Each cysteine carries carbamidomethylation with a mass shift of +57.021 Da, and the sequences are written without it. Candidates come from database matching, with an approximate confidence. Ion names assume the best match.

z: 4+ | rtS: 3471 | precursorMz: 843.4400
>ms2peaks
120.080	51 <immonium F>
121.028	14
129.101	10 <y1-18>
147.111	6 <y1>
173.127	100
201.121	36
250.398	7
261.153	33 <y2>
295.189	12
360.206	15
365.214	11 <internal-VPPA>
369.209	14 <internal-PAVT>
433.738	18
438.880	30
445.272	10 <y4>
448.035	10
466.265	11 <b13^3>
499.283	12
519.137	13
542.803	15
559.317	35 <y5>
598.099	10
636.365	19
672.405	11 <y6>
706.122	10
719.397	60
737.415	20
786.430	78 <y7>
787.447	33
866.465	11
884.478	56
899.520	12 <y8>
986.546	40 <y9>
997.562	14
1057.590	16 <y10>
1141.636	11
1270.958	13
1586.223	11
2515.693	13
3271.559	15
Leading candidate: RRTVPPAVTGITFLSGGQSEEEASINLNAINK as its M+1 isotope, 55%; or RRTVPPAVTGITFLSGGQ(+0.98)SEEEASINLNAINK, 30%
A deamidated peptide is hard to tell from a heavier isotope of the unmodified one.
Observed mass: 3369.731 Da (M+1 peak)

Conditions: The analysed material came from Homo sapiens. Peptides were fragmented with HCD.